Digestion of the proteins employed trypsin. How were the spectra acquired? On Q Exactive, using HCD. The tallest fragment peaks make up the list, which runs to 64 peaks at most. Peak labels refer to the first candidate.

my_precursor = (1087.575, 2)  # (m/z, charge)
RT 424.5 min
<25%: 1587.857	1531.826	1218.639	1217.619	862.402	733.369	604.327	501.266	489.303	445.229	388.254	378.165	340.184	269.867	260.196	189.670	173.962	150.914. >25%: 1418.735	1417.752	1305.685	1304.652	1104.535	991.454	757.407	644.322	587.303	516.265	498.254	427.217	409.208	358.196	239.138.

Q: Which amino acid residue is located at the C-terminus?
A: K, lysine.

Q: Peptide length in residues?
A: Residue count: 20.

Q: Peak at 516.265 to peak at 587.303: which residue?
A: The gap amounts to 71.038; the matching residue is alanine (A) at residue mass 71.037.

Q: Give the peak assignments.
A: 239.138 [b2-H2O] | 260.196 [y2] | 340.184 [b3-H2O] | 358.196 [b3] | 388.254 [y3] | 427.217 [b4-H2O] | 445.229 [b4] | 489.303 [y4] | 498.254 [b5-H2O] | 516.265 [b5] | 587.303 [b6] | 604.327 [y5] | 644.322 [b7] | 733.369 [y6] | 757.407 [b8] | 991.454 [y8] | 1104.535 [y9] | 1217.619 [y10] | 1304.652 [y11] | 1587.857 [y14]

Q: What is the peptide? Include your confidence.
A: (ac)-TLTSAAGIISLLEEEDTQLK (very strong)